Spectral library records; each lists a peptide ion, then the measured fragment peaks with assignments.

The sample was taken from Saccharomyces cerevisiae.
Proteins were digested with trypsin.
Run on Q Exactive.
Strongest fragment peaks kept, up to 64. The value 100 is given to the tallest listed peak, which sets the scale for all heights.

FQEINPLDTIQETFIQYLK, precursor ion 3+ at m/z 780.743
187.144 21
199.179 43
201.122 25
227.174 28
228.132 37 int. IN
242.149 25 int. IQ
276.133 37 b(2)
326.171 43 int. PLD
405.176 78 b(3)
423.258 40 y(3)
440.215 23 int. NPLD
518.257 28 b(4)
551.314 26 y(4)
632.302 100 b(5)
811.460 29 y(6)
905.448 25
912.512 85 y(7)
1015.536 32
1040.492 26 b(9)-H2O
1041.539 35
1134.579 27
1151.584 27
1152.594 70 y(9)-NH3
1169.622 95 y(9)
P(correct): 99%

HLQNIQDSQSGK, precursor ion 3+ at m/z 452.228
101.071 25 imm(Q)
102.055 9
110.071 49 imm(H)
116.070 10
129.065 5
129.102 100 y(1)-H2O
130.086 22 y(1)-NH3
136.075 16
143.080 5
147.111 29 y(1)
159.112 13
161.091 5
169.132 20
175.118 15
187.106 4 y(2)-NH3
189.085 5
197.127 17
199.179 16
204.133 14 y(2)
209.091 4
218.148 12
223.154 9 a(2)
226.081 6
226.118 18
232.139 13
234.157 5
235.143 4
244.128 4
251.148 37 b(2)
262.139 5
272.647 18
274.185 10
276.164 11
281.159 14
291.164 24 y(3)
313.112 4
358.201 15
361.196 16 b(3)-H2O
379.208 16 b(3)
395.201 5
401.214 4 y(4)-H2O
402.198 10 y(4)-NH3
431.237 5
465.254 6 a(4)
476.210 16
484.249 4 int. QNIQ
493.249 74 b(4)
506.251 22 y(5)
519.271 13
549.256 4
560.264 4
569.265 4
578.341 5 a(5)
589.297 5
606.330 14 b(5)
618.344 4
621.281 41 y(6)
640.388 9
667.325 11
700.319 4
714.293 4
715.389 15
732.309 31 y(7)-NH3
749.336 13 y(7)
P(correct): 99%